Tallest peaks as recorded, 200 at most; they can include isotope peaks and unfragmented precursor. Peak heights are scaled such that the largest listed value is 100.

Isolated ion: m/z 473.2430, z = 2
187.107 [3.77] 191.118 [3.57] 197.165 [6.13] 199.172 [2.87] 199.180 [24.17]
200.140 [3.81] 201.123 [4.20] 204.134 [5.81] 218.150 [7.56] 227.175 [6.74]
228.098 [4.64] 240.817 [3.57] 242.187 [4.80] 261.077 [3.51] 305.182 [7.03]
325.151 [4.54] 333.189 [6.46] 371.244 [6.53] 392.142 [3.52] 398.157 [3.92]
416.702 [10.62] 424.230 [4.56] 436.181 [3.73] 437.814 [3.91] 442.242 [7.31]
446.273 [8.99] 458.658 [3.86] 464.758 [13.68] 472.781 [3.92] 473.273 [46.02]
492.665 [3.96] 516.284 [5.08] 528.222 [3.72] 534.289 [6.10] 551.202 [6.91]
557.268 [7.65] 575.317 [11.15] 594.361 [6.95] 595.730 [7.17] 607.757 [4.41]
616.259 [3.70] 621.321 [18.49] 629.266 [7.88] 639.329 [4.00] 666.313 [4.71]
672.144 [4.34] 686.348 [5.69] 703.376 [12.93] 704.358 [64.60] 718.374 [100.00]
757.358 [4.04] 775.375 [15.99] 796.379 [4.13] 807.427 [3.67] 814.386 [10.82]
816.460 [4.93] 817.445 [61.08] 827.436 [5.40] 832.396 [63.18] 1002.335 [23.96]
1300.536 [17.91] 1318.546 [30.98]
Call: IGAFDHTGK
Match confidence: 0.99
Mods: none | Chemical formula: C42H64N12O13 | Theoretical neutral mass: 944.4716 Da | Precursor error: -0.1 ppm | Bonds covered: 6 of 8 | From protein: Ribosome assembly protein 4 (RSA4, P25382) | Protein positions: 336-344 | Taxon: Saccharomyces cerevisiae | Neutral mass: 944.471 Da
Fragment annotation: [(204.134, "y2"), (305.182, "y3"), (442.242, "y4"), (557.268, "y5"), (775.375, "y7"), (832.396, "y8"), (416.702, "y8 2+"), (187.107, "y2-NH3"), (424.230, "y4-H2O"), (757.358, "y7-H2O"), (814.386, "y8-H2O")]

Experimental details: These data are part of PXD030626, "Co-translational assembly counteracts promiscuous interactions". Species of origin: Saccharomyces cerevisiae. Conditions of this sample: material: affinity pull-down eluate. Proteins were proteolysed with trypsin. Acquisition instrument: Orbitrap Fusion Lumos. Where isotope peaks gave a fragment's charge, it was converted to its singly charged m/z.